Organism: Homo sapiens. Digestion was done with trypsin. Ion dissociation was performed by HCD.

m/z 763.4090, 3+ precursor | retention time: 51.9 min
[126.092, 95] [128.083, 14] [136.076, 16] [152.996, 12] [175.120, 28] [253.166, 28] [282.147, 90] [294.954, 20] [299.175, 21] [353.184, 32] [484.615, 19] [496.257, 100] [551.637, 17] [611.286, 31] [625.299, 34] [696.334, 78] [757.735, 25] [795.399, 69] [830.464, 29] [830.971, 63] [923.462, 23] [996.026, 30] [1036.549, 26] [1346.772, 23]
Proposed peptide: [Acetyl]-QKASGDSARPVLLQVAESAYR
Match probability: 0.90
Chemical formula: C98H162N30O33
Intensity explained: 65%
Protein match: Electrogenic aspartate/glutamate antiporter SLC25A13, mitochondrial (SLC25A13, Q9UJS0)
Species: Homo sapiens
Measured neutral mass: 2287.205 Da
Order not shown by the fragments: Q1-K2, A3-D6, S7-L12, S18-Y20
Fragment matches: [(175.120, "y_1 +R"), (496.257, "y_4 +SAY"), (625.299, "y_5 +E"), (696.334, "y_6 +A"), (795.399, "y_7 +V"), (923.462, "y_8 +Q"), (1036.549, "y_9 +L"), (830.464, "y_15(2+)"), (299.175, "b_2 +[Acetyl]-QK"), (282.147, "b_2-NH3"), (353.184, "b_3-NH3"), (611.286, "b_6-H2O"), (757.735, "parent-NH3(3+)"), (136.076, "imm Y")]